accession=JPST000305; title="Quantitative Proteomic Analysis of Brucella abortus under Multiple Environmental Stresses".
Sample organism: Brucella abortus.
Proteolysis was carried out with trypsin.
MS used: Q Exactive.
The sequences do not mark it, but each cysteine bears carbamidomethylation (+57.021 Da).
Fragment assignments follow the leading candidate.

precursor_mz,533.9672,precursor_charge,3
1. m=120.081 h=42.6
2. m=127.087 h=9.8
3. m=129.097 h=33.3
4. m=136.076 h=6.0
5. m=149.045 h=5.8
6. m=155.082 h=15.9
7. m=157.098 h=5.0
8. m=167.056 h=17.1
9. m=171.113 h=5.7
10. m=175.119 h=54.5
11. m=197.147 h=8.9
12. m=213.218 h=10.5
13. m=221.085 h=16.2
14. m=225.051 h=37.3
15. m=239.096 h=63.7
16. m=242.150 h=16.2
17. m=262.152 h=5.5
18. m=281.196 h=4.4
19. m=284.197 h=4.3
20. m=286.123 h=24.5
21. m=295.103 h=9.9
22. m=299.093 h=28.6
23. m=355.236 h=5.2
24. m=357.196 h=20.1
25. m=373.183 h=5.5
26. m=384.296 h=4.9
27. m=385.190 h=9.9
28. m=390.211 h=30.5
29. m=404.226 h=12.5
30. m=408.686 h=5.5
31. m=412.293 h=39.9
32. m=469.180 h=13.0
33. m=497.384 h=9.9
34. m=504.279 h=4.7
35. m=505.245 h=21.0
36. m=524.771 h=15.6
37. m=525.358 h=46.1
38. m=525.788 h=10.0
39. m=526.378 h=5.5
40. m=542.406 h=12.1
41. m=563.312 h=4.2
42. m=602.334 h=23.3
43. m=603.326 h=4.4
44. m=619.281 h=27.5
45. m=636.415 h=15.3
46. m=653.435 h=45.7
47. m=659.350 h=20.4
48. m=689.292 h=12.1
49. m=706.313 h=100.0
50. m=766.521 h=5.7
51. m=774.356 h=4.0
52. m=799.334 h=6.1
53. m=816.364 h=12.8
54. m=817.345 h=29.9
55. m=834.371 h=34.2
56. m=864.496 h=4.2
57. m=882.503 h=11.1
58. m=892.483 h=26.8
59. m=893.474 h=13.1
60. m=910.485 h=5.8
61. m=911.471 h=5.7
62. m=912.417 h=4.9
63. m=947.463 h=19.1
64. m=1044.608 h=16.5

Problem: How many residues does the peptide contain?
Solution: Residues: 14.

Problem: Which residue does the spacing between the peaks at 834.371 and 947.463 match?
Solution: A residue mass of 113.084, that of leucine or isoleucine (L/I), matches the observed gap of 113.092.

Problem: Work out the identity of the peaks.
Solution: y1 = 175.119 | y2 = 262.152 | y3 = 390.211 | y5 = 619.281 | y6 = 706.313 | y7 = 834.371 | y8 = 947.463 | b4 = 412.293 | b6 = 653.435 | b7 = 766.521 | y3-NH3 = 373.183 | y6-NH3 = 689.292 | y7-H2O = 816.364 | y7-NH3 = 817.345 | y7-H2O²⁺ = 408.686 | b3-H2O = 281.196 | b6-NH3 = 636.415 | a4 = 384.296 | internal-AV = 171.113 | internal-LQ = 242.150 | internal-AVL = 284.197 | internal-LLQ = 355.236

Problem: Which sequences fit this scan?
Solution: KAVLLQLQSNDQSR
Assignment confidence: high, 99%

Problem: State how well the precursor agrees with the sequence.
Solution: From the calculated m/z, 533.9653, an error of +3.6 ppm follows.

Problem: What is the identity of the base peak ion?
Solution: The signal at m/z 706.313 corresponds to y6, namely the last 6 residues (SNDQSR), charge 1+.

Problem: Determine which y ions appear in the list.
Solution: y1, y2, y3, y5, y6, y7 and y8.

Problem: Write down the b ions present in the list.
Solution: b4, b6 and b7.